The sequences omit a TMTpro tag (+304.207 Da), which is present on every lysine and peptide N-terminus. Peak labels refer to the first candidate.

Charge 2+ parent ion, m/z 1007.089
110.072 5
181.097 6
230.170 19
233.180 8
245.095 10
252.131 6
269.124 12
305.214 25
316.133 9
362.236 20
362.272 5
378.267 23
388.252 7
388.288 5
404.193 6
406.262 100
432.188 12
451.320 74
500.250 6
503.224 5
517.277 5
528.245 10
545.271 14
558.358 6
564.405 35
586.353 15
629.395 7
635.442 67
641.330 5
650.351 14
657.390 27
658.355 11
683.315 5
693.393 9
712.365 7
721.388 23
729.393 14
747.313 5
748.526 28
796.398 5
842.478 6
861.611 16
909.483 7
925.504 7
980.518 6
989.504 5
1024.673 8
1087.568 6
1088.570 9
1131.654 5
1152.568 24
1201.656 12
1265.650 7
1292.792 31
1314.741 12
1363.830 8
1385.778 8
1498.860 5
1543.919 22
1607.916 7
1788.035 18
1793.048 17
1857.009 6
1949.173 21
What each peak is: {"y1": 451.320, "y2": 564.405, "y3": 635.442, "y4": 748.526, "y5": 861.611, "y6": 1024.673, "y9": 1292.792, "y10": 1363.830, "y12": 1607.916, "b1": 406.262, "b3": 650.351, "b4": 721.388, "b7": 989.504, "b8": 1152.568, "b9": 1265.650, "y12-64": 1543.919, "b3-64": 586.353, "b4-64": 657.390, "b7-64": 925.504, "b8-64": 1088.570, "b9-64": 1201.656, "b10-64": 1314.741, "b11-64": 1385.778, "b12-64": 1498.860, "a1": 378.267, "a4": 693.393, "int PM[Oxidation]": 245.095, "int PGN": 269.124, "int PM[Oxidation]A": 316.133, "int PGNY": 432.188, "int PGNYL": 545.271, "int PGNYLI": 658.355, "whole tag": 305.214}
Leading candidate: TPM[Oxidation]APGNYLIAIK (favoured); or TP[Oxidation]MAPGNYLIAIK (outside chance)
The doubt is over which residue is modified.
Observed mass: 2012.163 Da

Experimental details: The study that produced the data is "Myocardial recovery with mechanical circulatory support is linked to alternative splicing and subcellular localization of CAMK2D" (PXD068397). This one is from Homo sapiens. Digest: trypsin. Instrument used: Q Exactive HF-X. Fragment m/z values are singly charged equivalents where a charge could be assigned, and as recorded otherwise.